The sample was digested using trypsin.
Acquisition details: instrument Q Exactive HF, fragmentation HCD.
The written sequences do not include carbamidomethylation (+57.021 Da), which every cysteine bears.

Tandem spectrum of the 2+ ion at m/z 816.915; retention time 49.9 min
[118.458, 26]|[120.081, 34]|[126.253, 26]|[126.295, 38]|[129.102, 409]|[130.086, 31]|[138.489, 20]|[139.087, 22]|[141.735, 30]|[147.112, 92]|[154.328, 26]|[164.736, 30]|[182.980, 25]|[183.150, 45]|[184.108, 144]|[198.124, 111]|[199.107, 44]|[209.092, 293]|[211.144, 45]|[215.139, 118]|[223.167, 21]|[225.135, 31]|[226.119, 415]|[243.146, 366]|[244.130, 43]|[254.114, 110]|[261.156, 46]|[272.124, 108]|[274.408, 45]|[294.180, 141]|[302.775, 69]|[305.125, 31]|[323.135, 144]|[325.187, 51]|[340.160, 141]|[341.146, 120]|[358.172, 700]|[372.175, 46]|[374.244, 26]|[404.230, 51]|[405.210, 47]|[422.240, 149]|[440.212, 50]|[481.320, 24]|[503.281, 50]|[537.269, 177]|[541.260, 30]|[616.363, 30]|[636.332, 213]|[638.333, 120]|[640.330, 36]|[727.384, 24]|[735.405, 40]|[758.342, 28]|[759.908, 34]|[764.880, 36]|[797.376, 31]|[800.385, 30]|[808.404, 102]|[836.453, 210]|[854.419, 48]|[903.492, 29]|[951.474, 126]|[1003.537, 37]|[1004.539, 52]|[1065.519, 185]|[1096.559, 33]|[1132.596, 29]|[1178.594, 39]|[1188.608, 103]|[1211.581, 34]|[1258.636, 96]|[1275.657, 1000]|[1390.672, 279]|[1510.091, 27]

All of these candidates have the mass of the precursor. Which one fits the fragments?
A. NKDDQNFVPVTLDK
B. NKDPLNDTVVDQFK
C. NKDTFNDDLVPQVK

The answer is NKDPLNDTVVDQFK, option B.

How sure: almost certain, 99%
Identified fragments: 120.081 F immonium, 129.102 y1-18, 130.086 y1-17, 147.112 y1, 183.150 int. PL-28, 211.144 int. PL, 225.135 b2-18, 226.119 b2-17, 243.146 b2, 244.130 int. KD, 294.180 y2, 325.187 int. PLN, 340.160 b3-18, 341.146 b3-17, 358.172 b3, 404.230 y3-18, 405.210 y3-17, 422.240 y3, 440.212 int. DPLN, 537.269 y4, 541.260 int. PLNDT, 636.332 y5, 638.333 y11^2, 640.330 int. PLNDTV, 735.405 y6, 797.376 b7, 808.404 parent-17^2, 836.453 y7, 951.474 y8, 1065.519 y9, 1096.559 b10, 1178.594 y10, 1211.581 b11, 1258.636 y11-17, 1275.657 y11, 1390.672 y12
Probable co-eluting peptide: LEEAGGATSAQIELNK [z=2] - 261.156 y2, 372.175 b3, 503.281 y4, 616.363 y5, 1003.537 y9